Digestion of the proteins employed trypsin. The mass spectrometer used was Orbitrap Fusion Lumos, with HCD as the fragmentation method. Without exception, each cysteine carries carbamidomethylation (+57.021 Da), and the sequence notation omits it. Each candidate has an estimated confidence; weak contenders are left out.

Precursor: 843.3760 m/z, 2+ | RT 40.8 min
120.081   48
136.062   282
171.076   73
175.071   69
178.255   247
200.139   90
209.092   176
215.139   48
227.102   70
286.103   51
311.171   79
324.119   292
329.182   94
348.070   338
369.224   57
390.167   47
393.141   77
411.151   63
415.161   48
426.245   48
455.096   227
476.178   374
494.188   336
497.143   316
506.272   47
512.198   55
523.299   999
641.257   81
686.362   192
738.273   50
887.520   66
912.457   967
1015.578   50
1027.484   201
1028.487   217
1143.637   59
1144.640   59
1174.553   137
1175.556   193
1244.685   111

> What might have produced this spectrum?
1. (-17.03)-QPDSTFDPEYPGPPR (99%)

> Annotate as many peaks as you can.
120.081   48 imm F
136.062   282 ?
171.076   73 ?
175.071   69 ?
178.255   247 ?
200.139   90 ?
209.092   176 b(2)
215.139   48 ?
227.102   70 internal PE
286.103   51 ?
311.171   79 ?
324.119   292 b(3)
329.182   94 ?
348.070   338 ?
369.224   57 y(3)
390.167   47 internal PEY
393.141   77 b(4)-H2O
411.151   63 b(4)
415.161   48 ?
426.245   48 y(4)
455.096   227 ?
476.178   374 ?
494.188   336 b(5)-H2O
497.143   316 ?
506.272   47 y(5)-NH3
512.198   55 b(5)
523.299   999 y(5)
641.257   81 b(6)-H2O
686.362   192 y(6)
738.273   50 ?
887.520   66 ?
912.457   967 y(8)
1015.578   50 ?
1027.484   201 y(9)
1028.487   217 y(9) M+1
1143.637   59 ?
1144.640   59 ?
1174.553   137 y(10)
1175.556   193 y(10) M+1
1244.685   111 ?

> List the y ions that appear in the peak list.
y3, y4, y5, y6, y8, y9 and y10.

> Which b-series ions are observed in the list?
b2, b3, b4 and b5.